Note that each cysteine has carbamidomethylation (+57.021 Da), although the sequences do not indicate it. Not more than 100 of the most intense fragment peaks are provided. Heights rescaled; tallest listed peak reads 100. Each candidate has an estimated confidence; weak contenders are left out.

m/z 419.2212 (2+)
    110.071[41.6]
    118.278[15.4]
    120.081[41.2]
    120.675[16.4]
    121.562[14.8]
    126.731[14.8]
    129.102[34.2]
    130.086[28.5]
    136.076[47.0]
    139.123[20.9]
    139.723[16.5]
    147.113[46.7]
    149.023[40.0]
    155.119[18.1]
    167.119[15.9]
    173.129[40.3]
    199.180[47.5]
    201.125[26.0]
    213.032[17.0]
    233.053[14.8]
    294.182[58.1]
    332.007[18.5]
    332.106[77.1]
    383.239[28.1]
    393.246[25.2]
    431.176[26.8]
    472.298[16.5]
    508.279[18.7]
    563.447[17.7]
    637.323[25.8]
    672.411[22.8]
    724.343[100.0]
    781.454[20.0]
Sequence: LSEDVFK (99%)
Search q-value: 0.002; Species: Homo sapiens; Observed mass: 836.428 Da; Residues whose order the peaks leave open: none
What each peak is:
ion	m/z
imm(F)	120.081
y1-H2O	129.102
y1-NH3	130.086
y1	147.113
a2	173.129
b2	201.125
y2	294.182
y3	393.246
int. SEDV	431.176
y4	508.279
y5	637.323
y6	724.343

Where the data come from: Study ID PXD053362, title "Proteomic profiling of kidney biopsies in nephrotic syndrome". Organism(s): Homo sapiens. Sample conditions: material: laser-microdissected kidney biopsy tissue (FFPE); clinical group: idiopathic nephrotic syndrome. The digesting enzyme was trypsin. Acquired on Orbitrap Exploris 480 with HCD.